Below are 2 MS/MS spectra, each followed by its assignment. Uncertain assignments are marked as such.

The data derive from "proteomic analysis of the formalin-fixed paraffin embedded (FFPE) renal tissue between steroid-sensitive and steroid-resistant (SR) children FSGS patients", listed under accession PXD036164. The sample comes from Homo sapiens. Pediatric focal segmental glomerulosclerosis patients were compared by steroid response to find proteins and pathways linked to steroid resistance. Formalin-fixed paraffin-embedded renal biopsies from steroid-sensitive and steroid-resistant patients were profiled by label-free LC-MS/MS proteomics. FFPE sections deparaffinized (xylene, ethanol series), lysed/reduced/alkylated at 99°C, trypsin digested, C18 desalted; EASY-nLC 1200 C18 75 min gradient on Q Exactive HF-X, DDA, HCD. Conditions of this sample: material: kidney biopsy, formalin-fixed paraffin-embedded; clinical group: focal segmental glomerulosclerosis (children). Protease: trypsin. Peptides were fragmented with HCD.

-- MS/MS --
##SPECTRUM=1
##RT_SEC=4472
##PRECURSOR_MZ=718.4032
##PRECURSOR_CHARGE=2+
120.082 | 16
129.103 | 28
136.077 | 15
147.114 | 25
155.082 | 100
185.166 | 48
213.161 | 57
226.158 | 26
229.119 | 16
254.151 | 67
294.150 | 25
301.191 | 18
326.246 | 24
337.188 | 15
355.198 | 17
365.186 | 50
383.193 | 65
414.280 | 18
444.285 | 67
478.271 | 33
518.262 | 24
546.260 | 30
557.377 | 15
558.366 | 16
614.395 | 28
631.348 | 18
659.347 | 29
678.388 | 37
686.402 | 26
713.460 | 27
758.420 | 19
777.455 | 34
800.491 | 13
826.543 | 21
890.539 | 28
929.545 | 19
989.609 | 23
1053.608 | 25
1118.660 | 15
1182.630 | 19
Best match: PGVEYLVSIIAM[Oxidation]K
ID confidence: secure, 99%
Cleavage: one end was not made by the enzyme
Peaks accounted for: 129.103 is y1-H2O | 136.077 is imm(Y) | 147.114 is y1 | 155.082 is b2 | 185.166 is internal LV-CO | 213.161 is internal LV | 226.158 is a3 | 229.119 is internal VE | 254.151 is b3 | 294.150 is y2 | 301.191 is y3-CH4SO | 355.198 is a4 | 365.186 is y3 | 383.193 is b4 | 478.271 is y4 | 518.262 is a5 | 546.260 is b5 | 631.348 is a6 | 659.347 is b6 | 678.388 is y6 | 686.402 is p-CH4SO++ | 713.460 is y7-CH4SO | 758.420 is b7 | 777.455 is y7 | 826.543 is y8-CH4SO | 890.539 is y8 | 989.609 is y9-CH4SO | 1053.608 is y9

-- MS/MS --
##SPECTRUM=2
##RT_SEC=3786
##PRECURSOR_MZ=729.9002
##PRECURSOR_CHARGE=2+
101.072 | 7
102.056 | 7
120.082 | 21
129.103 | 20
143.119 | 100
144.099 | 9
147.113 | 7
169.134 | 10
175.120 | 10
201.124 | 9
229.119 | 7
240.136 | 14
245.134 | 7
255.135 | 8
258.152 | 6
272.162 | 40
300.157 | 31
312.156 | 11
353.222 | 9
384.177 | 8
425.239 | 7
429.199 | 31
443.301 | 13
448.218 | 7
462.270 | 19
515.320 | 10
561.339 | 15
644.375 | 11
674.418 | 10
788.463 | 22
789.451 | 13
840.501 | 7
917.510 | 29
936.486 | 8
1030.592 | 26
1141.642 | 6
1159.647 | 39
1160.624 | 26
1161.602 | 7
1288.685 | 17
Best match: [Carbamidomethyl]-LEELENLVSSLR
ID confidence: favoured, 75%
Peaks accounted for: 102.056 is imm(E) | 143.119 is a1 | 175.120 is y1 | 201.124 is internal SL | 272.162 is a2 | 300.157 is b2 | 429.199 is b3 | 462.270 is y4 | 561.339 is y5 | 674.418 is y6 | 788.463 is y7 | 917.510 is y8 | 1030.592 is y9 | 1141.642 is y10-H2O | 1159.647 is y10 | 1288.685 is y11